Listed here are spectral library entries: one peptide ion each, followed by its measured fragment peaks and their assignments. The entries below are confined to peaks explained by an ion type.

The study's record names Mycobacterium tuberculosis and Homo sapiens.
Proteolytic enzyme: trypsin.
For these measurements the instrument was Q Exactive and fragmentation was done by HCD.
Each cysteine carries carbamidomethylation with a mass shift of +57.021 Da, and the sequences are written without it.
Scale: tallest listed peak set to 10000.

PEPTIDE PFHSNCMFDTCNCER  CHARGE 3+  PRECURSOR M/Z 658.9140
<peaks>
104.05 ; intensité 3584 "immonium M"
110.07 ; intensité 4419 "immonium H"
112.09 ; intensité 725 "immonium R-NH3"
120.08 ; intensité 10000 "immonium F"
133.04 ; intensité 4062 "immonium C(cam)"
158.09 ; intensité 719 "y1-NH3"
175.12 ; intensité 4375 "y1"
199.07 ; intensité 688 "int(DT-H2O)"
217.08 ; intensité 905 "int(DT)"
217.13 ; intensité 620 "a2"
262.08 ; intensité 555 "int(TC)"
263.10 ; intensité 710 "int(FD)"
275.08 ; intensité 1114 "int(NC)"
285.13 ; intensité 654 "int(FH)"
292.13 ; intensité 1096 "b5++"
304.16 ; intensité 752 "y2"
363.64 ; intensité 1161 "b6-NH3++"
372.15 ; intensité 3401 "b6++"
382.19 ; intensité 1705 "b3"
447.17 ; intensité 701 "y3-NH3"
464.19 ; intensité 1963 "y3"
469.22 ; intensité 745 "b4"
499.17 ; intensité 696 "int(HSNC)"
561.21 ; intensité 1267 "y4-NH3"
565.25 ; intensité 876 "b5-H2O"
578.23 ; intensité 4314 "y4"
583.26 ; intensité 1774 "b5"
715.30 ; intensité 843 "a6"
721.24 ; intensité 620 "y5-NH3"
725.28 ; intensité 576 "b6-H2O"
726.26 ; intensité 963 "b6-NH3"
738.26 ; intensité 4956 "y5"
743.29 ; intensité 4404 "b6"
839.31 ; intensité 7056 "y6"
874.33 ; intensité 2094 "b7"
936.33 ; intensité 1342 "y7-H2O"
954.34 ; intensité 5684 "y7"
1083.40 ; intensité 863 "y8-H2O"
1101.41 ; intensité 3159 "y8"
</peaks>
Reliability: 99%

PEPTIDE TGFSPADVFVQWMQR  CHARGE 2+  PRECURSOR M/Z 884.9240
<peaks>
120.08 ; intensité 10000 "immonium F"
159.08 ; intensité 872 "b2"
175.12 ; intensité 3228 "y1"
284.12 ; intensité 4092 "int(PAD)"
306.14 ; intensité 1483 "b3"
371.15 ; intensité 843 "int(SPAD)"
393.17 ; intensité 1222 "b4"
434.22 ; intensité 1503 "y3"
620.29 ; intensité 1554 "y4"
748.35 ; intensité 2942 "y5"
847.42 ; intensité 3440 "y6"
994.48 ; intensité 7778 "y7"
1093.54 ; intensité 3982 "y8"
1208.56 ; intensité 3828 "y9"
1376.65 ; intensité 4900 "y11"
</peaks>
Reliability: 99%